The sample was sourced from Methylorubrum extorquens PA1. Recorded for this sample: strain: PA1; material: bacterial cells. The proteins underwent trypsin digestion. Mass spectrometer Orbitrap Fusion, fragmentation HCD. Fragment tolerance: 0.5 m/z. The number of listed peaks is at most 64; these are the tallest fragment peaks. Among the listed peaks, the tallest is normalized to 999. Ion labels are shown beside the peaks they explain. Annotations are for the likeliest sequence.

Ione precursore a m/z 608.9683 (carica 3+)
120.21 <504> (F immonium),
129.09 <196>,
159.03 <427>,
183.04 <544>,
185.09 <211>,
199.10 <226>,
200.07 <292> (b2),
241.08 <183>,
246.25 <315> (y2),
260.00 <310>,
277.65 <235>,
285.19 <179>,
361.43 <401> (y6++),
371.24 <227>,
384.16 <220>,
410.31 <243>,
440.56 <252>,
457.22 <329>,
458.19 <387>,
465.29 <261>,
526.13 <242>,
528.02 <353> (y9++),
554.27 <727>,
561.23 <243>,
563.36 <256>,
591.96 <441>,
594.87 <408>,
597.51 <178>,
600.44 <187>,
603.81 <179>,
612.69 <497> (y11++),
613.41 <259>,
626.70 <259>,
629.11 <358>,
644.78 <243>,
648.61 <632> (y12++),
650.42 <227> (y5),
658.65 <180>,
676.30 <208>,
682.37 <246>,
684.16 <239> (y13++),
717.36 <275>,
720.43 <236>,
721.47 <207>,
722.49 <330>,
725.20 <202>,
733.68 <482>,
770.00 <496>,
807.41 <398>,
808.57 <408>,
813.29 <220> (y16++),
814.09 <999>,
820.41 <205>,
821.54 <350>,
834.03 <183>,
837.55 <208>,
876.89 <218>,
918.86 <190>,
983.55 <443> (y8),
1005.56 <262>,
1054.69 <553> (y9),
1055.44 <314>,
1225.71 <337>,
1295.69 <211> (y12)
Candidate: AQGSDAAGLAFDAFKEAR
Match probability: 99%
Lower-ranked matches: n/a
PTMs: none; Theoretical neutral mass: 1823.8802 Da; Bond coverage: 9 of 17; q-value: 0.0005; Species: Methylorubrum extorquens; Residues the ladder does not order: A1-Q2, G3-D5, G8-L9, F11-D12, F14-E16, A17-R18